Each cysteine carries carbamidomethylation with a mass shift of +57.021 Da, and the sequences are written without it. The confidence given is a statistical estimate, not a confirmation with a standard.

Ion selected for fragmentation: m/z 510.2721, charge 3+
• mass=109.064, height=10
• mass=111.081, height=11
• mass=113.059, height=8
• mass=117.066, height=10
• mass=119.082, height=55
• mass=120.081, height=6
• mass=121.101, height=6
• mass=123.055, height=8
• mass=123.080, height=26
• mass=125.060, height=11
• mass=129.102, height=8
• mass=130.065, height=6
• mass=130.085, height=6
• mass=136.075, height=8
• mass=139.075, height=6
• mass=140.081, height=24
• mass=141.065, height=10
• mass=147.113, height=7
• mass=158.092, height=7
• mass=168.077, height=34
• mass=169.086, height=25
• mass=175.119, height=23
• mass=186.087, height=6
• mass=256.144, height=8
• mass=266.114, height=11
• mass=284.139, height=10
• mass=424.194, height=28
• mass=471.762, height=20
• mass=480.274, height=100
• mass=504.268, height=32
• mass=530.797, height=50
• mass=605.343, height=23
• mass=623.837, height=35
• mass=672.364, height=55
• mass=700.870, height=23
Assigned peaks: y8(2+) 480.274, y11(2+) 672.364, y9(2+) 530.797, y10(2+) 623.837, b2-18 168.077, parent-18(3+) 504.268, y1 175.119, y5 605.343, y12(2+) 700.870, y8-17(2+) 471.762, b3-17 266.114, internal-PW 284.139, Y immonium 136.075, internal-PW-28 256.144, a2 158.092, b2 186.087
Likeliest peptide: QGPWTPTRPGYLR (confidence 0.99)
PTMs: none
Formula: C70H105N21O18
Error: -0.1 ppm
Explained intensity: 62%
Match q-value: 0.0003
Protein's organism: Chlamydomonas reinhardtii
Observed mass: 1527.794 Da

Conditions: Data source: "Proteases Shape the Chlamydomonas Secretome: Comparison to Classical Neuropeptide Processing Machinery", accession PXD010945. Sample from Chlamydomonas reinhardtii. For digestion, trypsin was used. Instrument of acquisition: Orbitrap Fusion.